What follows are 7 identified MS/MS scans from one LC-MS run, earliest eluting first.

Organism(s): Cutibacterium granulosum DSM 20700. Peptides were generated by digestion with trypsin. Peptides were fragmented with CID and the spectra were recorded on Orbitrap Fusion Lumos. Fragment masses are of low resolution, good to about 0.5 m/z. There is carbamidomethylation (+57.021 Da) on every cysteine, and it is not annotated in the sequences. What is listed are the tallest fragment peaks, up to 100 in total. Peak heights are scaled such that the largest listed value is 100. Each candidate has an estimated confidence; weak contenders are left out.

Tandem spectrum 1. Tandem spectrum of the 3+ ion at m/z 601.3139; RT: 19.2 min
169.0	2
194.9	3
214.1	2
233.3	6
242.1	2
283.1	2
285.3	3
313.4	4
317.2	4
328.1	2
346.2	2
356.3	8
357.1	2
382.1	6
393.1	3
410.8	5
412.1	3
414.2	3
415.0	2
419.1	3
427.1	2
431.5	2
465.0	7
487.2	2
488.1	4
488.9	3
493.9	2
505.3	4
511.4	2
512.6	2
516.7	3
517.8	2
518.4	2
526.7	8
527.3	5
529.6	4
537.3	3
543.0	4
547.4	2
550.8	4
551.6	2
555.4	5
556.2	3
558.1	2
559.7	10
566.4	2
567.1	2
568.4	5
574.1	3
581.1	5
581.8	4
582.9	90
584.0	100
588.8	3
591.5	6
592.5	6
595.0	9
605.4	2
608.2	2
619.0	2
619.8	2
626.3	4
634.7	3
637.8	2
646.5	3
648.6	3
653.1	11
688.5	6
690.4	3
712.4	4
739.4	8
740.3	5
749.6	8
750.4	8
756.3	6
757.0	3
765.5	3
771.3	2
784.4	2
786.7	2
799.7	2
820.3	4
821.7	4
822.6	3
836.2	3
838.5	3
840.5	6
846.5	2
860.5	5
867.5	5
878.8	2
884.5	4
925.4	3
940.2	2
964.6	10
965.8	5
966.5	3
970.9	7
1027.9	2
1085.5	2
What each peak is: y7 at 646.5, y11 at 964.6, y15²⁺ at 653.1, b2 at 233.3, b6 at 555.4, b7 at 626.3, b8 at 739.4, b9 at 838.5, b8 M+1 at 740.3, y11 M+1 at 965.8
Leading candidate: TMGHAGAIVSGSSGTAAAKK (99%)
Mods: none | Molecular formula: C74H128N24O26S | Error: +2.6 ppm | Share of listed intensity explained: 11% | Taxon: Cutibacterium granulosum

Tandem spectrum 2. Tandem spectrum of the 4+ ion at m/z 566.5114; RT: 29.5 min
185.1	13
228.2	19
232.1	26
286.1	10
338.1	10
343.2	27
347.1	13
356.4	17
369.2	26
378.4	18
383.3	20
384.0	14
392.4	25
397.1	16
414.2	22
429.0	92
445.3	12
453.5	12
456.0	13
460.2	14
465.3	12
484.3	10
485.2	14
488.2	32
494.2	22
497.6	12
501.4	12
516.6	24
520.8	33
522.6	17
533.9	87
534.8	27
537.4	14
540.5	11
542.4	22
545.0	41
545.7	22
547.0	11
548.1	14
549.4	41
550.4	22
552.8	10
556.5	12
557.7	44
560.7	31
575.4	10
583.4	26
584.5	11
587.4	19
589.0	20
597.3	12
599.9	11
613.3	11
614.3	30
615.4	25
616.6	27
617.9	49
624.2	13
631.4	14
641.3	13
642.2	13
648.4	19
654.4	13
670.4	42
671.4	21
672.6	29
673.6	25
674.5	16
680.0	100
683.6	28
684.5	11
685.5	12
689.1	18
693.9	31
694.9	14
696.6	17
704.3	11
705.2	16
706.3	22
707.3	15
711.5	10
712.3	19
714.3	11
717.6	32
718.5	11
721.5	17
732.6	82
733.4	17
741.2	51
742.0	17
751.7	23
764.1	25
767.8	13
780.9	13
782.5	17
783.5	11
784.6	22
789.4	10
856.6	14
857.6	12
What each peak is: y2 at 232.1, y3 at 347.1, y10²⁺ at 617.9, y13²⁺ at 732.6, y14²⁺ at 767.8, y15³⁺ at 545.0, y19³⁺ at 693.9, y20³⁺ at 717.6, b2 at 185.1, b3 at 286.1, b15²⁺ at 784.6
Leading candidate: LATMTNPAGATTHYHYDADGR (99%)
Mods: none | Molecular formula: C96H143N29O33S | Error: +1.8 ppm | Share of listed intensity explained: 15% | Taxon: Cutibacterium granulosum

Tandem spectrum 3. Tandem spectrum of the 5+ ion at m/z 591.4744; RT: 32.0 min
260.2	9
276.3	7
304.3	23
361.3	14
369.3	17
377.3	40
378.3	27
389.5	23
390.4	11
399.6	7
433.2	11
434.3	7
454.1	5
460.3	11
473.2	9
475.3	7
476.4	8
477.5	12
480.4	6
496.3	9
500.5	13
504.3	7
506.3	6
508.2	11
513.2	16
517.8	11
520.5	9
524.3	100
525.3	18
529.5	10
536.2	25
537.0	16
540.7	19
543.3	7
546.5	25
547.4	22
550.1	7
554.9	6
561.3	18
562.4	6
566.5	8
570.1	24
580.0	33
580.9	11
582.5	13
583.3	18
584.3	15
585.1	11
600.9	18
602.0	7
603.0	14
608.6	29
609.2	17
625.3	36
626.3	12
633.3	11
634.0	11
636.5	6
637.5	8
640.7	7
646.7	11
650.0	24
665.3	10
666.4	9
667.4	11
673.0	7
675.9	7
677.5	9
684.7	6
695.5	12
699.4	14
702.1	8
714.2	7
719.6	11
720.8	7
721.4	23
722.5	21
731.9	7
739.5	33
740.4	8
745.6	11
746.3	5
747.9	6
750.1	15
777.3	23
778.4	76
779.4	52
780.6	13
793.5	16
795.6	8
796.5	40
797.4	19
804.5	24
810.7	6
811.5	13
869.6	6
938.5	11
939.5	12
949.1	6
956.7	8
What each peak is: y2 at 276.3, y3 at 377.3, y4 at 524.3, y5 at 625.3, y6 at 739.5, y7 at 796.5, b2 at 260.2, b6 at 695.5, b12²⁺ at 719.6, b15³⁺ at 580.0, b16²⁺ at 949.1, y4-H2O at 506.3, y7-H2O at 778.4, y8-H2O at 938.5, y6-H2O or y18³⁺ at 721.4, y4 M+1 at 525.3, y5 M+1 at 626.3, y6 M+1 at 740.4, y7 M+1 at 797.4
Leading candidate: MKQGIHPDYHETTVVCTCGNTFTTR (99%)
Mods: only the fixed ones | Molecular formula: C124H193N37O41S3 | Error: +1.3 ppm | Share of listed intensity explained: 32% | Taxon: Cutibacterium granulosum

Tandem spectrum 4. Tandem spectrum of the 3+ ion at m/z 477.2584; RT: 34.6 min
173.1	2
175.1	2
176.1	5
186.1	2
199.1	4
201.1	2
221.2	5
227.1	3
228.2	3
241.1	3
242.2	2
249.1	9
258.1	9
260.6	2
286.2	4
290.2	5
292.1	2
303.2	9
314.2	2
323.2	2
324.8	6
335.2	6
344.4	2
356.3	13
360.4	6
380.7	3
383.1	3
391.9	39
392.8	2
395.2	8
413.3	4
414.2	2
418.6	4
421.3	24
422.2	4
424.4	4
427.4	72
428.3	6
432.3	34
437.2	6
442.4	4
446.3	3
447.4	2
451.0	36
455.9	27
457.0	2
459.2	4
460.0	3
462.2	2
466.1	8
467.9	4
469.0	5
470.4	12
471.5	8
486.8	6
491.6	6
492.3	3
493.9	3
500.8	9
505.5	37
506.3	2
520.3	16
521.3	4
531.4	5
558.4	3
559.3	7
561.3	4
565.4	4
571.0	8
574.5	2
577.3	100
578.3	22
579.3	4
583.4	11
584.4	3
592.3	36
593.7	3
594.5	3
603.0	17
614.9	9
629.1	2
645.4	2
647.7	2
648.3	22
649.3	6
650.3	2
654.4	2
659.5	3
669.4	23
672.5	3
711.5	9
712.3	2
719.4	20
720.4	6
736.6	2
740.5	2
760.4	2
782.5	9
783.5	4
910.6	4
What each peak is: y2 at 290.2, y3 at 421.3, y4 at 520.3, y5 at 577.3, y6 at 648.3, y7 at 719.4, b2 at 228.2, b4 at 470.4, b5 at 583.4, b6 at 711.5, b6²⁺ at 356.3, b7 at 782.5, b7²⁺ at 391.9, b8²⁺ at 427.4, b9 at 910.6, b9²⁺ at 455.9, b10²⁺ at 505.5, b11²⁺ at 571.0, y5-H2O at 559.3, b5-H2O at 565.4, y3 M+1 at 422.2, y4 M+1 at 521.3, y5 M+1 at 578.3, b5 M+1 at 584.4, y6 M+1 at 649.3, b6 M+1 at 712.3, y7 M+1 at 720.4, b7 M+1 at 783.5
Leading candidate: RALEIQAAGVMDR (99%)
Mods: none | Molecular formula: C59H104N20O19S | Error: +1.8 ppm | Share of listed intensity explained: 55% | Taxon: Cutibacterium granulosum

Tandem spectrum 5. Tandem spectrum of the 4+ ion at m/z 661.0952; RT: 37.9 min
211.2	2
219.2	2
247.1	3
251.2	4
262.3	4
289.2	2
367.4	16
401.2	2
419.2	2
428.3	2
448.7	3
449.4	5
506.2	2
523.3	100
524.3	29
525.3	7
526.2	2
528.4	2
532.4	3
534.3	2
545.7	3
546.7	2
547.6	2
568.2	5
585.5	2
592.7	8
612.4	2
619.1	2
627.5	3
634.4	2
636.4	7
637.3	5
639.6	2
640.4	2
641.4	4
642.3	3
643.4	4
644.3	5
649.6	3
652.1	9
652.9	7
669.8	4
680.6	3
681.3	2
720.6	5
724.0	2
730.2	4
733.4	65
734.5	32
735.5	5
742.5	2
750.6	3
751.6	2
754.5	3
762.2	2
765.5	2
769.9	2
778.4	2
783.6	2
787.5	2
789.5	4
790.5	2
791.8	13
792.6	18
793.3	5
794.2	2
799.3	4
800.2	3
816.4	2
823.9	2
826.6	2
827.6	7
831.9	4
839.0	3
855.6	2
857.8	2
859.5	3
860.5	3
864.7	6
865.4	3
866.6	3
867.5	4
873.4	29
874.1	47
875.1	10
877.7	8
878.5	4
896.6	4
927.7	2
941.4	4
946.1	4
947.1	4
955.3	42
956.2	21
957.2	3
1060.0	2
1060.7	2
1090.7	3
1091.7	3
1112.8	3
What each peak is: y4 at 523.3, y5 at 636.4, y6 at 733.4, y6²⁺ at 367.4, y7 at 896.6, y11²⁺ at 652.1, b2 at 247.1, b5 at 532.4, b7 at 789.5, b10²⁺ at 592.7, b15²⁺ at 791.8, b16²⁺ at 873.4, b17²⁺ at 955.3, a2 at 219.2, y4 M+1 at 524.3, y6 M+1 at 734.5, b7 M+1 at 790.5
Leading candidate: FVTALKEEHQVGSGVYYPIPNHR (99%)
Mods: none | Molecular formula: C121H181N33O34 | Error: +2.6 ppm | Share of listed intensity explained: 52%

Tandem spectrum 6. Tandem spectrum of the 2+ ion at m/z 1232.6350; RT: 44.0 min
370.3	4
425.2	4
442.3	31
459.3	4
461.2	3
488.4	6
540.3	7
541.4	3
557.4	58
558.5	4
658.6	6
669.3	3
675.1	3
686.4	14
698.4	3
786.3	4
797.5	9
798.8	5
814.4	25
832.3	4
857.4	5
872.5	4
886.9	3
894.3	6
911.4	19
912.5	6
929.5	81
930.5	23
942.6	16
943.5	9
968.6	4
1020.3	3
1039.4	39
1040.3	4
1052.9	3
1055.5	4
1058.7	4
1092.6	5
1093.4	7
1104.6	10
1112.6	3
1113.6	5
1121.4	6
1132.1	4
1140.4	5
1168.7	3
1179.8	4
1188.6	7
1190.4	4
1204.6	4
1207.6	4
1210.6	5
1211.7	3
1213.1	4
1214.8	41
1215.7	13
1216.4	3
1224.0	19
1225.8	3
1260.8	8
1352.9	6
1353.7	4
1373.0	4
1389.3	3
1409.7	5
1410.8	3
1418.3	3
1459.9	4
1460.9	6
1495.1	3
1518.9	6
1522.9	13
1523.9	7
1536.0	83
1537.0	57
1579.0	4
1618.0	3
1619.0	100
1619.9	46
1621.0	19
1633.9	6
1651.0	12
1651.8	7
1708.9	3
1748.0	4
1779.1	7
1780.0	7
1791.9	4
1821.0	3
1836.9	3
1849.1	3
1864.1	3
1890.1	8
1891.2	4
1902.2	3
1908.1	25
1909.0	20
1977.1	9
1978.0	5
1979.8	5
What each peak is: y4 at 488.4, y9 at 942.6, y12 at 1225.8, y13 at 1373.0, y14 at 1536.0, y15 at 1651.0, y16 at 1779.1, y17 at 1908.1, b4 at 442.3, b5 at 557.4, b6 at 686.4, b7 at 814.4, b8 at 929.5, b9 at 1092.6, b12 at 1409.7, b13 at 1522.9, b16 at 1791.9, b18 at 1977.1, y14-NH3 at 1518.9, y15-NH3 at 1633.9, y17-H2O at 1890.1, b4-NH3 at 425.2, b5-NH3 at 540.3, b6-NH3 at 669.3, b7-NH3 at 797.5, b8-H2O at 911.4, a17 at 1821.0, p-H2O²⁺ at 1224.0, b5-NH3 M+1 at 541.4, b5 M+1 at 558.5, b8 M+1 at 930.5, y9 M+1 at 943.5, b12 M+1 at 1410.8, b13 M+1 at 1523.9, y14 M+1 at 1537.0, y15 M+1 at 1651.8, y16 M+1 at 1780.0, y17-H2O M+1 at 1891.2, y17 M+1 at 1909.0, b18 M+1 at 1978.0
Leading candidate: RLGDDEKDYFLGLPATGKPDTR (99%)
Mods: none | Molecular formula: C108H170N30O36 | Error: +6.5 ppm | Share of listed intensity explained: 57% | Taxon: Cutibacterium granulosum

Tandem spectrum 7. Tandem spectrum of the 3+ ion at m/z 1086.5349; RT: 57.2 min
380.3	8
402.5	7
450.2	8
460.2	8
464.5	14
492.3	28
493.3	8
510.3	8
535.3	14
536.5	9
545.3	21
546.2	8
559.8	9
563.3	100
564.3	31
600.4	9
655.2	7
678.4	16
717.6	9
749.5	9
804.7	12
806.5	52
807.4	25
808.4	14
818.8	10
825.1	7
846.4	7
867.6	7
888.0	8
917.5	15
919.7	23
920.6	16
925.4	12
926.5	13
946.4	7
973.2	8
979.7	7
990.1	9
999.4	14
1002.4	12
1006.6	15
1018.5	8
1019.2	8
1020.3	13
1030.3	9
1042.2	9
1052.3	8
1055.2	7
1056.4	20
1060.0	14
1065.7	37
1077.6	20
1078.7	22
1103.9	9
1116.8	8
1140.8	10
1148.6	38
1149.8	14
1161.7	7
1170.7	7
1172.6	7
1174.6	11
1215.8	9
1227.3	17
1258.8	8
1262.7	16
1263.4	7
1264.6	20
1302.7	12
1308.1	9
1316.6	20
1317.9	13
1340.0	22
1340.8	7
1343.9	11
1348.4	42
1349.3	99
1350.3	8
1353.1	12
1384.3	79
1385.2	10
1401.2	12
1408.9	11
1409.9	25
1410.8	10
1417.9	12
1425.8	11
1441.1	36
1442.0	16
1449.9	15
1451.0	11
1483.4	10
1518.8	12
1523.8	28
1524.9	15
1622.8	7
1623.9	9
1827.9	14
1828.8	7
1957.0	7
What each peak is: y6 at 678.4, y7 at 749.5, y8 at 806.5, y11 at 1077.6, y12 at 1148.6, y13 at 1262.7, y14 at 1409.9, y15 at 1523.8, y16 at 1622.8, y26²⁺ at 1348.4, y29³⁺ at 1006.6, y30³⁺ at 1030.3, b5 at 492.3, b6 at 563.3, b8 at 717.6, b11 at 1018.5, b13 at 1302.7, b18²⁺ at 925.4, b6-H2O at 545.3, b10 or y9 at 919.7, b5 M+1 at 493.3, b6-H2O M+1 at 546.2, b6 M+1 at 564.3, y8 M+1 at 807.4, y14 M+1 at 1410.8, y15 M+1 at 1524.9
Leading candidate: LGAHLAPGTTVM(ox)HEGFVNFNAGTLGASMVEGR (98%)
Mods: oxidation on M12 | Molecular formula: C141H221N41O44S2 | Error: +2.2 ppm | Share of listed intensity explained: 37%